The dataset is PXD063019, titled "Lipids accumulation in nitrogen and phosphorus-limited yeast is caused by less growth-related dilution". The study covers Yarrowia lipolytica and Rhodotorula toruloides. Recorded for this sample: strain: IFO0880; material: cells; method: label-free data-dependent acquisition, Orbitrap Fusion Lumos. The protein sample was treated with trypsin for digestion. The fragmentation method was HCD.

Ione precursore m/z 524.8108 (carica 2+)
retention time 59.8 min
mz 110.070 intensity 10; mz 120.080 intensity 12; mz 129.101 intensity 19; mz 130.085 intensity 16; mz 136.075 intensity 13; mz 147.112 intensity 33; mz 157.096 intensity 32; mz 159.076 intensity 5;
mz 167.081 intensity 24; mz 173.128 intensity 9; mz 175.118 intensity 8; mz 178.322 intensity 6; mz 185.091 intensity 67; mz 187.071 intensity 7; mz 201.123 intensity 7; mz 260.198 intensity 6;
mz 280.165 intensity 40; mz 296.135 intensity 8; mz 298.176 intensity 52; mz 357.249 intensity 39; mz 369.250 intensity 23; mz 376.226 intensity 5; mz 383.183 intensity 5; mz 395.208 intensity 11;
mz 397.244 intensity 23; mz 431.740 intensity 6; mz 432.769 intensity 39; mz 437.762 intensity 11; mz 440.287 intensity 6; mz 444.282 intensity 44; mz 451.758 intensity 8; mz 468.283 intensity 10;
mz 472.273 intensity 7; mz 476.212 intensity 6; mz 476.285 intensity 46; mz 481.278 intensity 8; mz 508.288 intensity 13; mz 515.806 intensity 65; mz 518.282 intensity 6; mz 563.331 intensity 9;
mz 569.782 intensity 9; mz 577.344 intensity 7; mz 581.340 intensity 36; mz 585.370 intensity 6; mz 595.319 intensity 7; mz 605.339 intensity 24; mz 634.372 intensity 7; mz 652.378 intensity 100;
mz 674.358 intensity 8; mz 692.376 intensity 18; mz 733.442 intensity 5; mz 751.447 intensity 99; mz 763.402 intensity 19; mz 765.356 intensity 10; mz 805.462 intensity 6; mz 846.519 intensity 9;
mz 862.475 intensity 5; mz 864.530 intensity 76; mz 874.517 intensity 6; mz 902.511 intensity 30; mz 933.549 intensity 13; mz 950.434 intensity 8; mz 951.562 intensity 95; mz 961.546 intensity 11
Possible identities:
1. PSLVAHSPLK - 99%
PTMs: none; Calculated monoisotopic mass: 1047.6077 Da; Cleavages seen: 9 of 9; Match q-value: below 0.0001; Observed mass: 1047.607 Da; Cleavage: one end was not made by the enzyme
Explained peaks:
mz 110.070 intensity 10 = immonium H; mz 120.080 intensity 12 = ?; mz 129.101 intensity 19 = y1-H2O; mz 130.085 intensity 16 = y1-NH3; mz 136.075 intensity 13 = ?; mz 147.112 intensity 33 = y1; mz 157.096 intensity 32 = a2; mz 159.076 intensity 5 = ?;
mz 167.081 intensity 24 = b2-H2O; mz 173.128 intensity 9 = int(SL-CO); mz 175.118 intensity 8 = ?; mz 178.322 intensity 6 = ?; mz 185.091 intensity 67 = b2; mz 187.071 intensity 7 = ?; mz 201.123 intensity 7 = int(SL); mz 260.198 intensity 6 = y2;
mz 280.165 intensity 40 = b3-H2O; mz 296.135 intensity 8 = int(AHS); mz 298.176 intensity 52 = b3; mz 357.249 intensity 39 = y3; mz 369.250 intensity 23 = a4; mz 376.226 intensity 5 = y7++; mz 383.183 intensity 5 = ?; mz 395.208 intensity 11 = ?;
mz 397.244 intensity 23 = b4; mz 431.740 intensity 6 = ?; mz 432.769 intensity 39 = y8++; mz 437.762 intensity 11 = ?; mz 440.287 intensity 6 = a5; mz 444.282 intensity 44 = y4; mz 451.758 intensity 8 = b9++; mz 468.283 intensity 10 = b5;
mz 472.273 intensity 7 = ?; mz 476.212 intensity 6 = ?; mz 476.285 intensity 46 = y9++; mz 481.278 intensity 8 = ?; mz 508.288 intensity 13 = ?; mz 515.806 intensity 65 = parent-H2O++; mz 518.282 intensity 6 = ?; mz 563.331 intensity 9 = y5-H2O;
mz 569.782 intensity 9 = ?; mz 577.344 intensity 7 = a6; mz 581.340 intensity 36 = y5; mz 585.370 intensity 6 = ?; mz 595.319 intensity 7 = ?; mz 605.339 intensity 24 = b6; mz 634.372 intensity 7 = y6-H2O; mz 652.378 intensity 100 = y6;
mz 674.358 intensity 8 = b7-H2O; mz 692.376 intensity 18 = b7; mz 733.442 intensity 5 = y7-H2O; mz 751.447 intensity 99 = y7; mz 763.402 intensity 19 = ?; mz 765.356 intensity 10 = ?; mz 805.462 intensity 6 = ?; mz 846.519 intensity 9 = y8-H2O;
mz 862.475 intensity 5 = ?; mz 864.530 intensity 76 = y8; mz 874.517 intensity 6 = a9; mz 902.511 intensity 30 = b9; mz 933.549 intensity 13 = y9-H2O; mz 950.434 intensity 8 = ?; mz 951.562 intensity 95 = y9; mz 961.546 intensity 11 = ?